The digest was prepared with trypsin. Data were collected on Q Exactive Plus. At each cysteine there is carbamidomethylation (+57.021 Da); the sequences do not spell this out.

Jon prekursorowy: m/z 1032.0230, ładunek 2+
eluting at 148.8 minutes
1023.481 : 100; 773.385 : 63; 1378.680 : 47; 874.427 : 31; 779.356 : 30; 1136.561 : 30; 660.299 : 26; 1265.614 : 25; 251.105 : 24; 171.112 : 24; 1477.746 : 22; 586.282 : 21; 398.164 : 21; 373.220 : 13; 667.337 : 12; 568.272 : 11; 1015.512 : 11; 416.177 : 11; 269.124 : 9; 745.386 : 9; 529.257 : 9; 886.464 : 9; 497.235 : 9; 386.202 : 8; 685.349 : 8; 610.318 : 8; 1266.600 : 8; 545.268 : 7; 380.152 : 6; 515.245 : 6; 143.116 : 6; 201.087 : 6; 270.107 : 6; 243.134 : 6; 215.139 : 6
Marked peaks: y2 at 251.105, y7 at 779.356, y9 at 1023.481, y10 at 1136.561, y11 at 1265.614, y12 at 1378.680, y13 at 1477.746, b2 at 171.112, b6 at 586.282, b7 at 685.349, b6-H2O at 568.272, b7-H2O at 667.337, a2 at 143.116, internal AE at 201.087, internal IT at 215.139, internal LE at 243.134, internal PFK at 373.220, internal GTQV at 386.202, internal EGTQ at 416.177, internal PFKGD at 545.268, internal PFKGDD at 660.299
Match: VAEGTQVLELPFKGDDITM
Match confidence: strong
Mods: none | Elemental formula: C91H147N21O31S | Explained intensity: 69% | Bond coverage: 8 of 18 | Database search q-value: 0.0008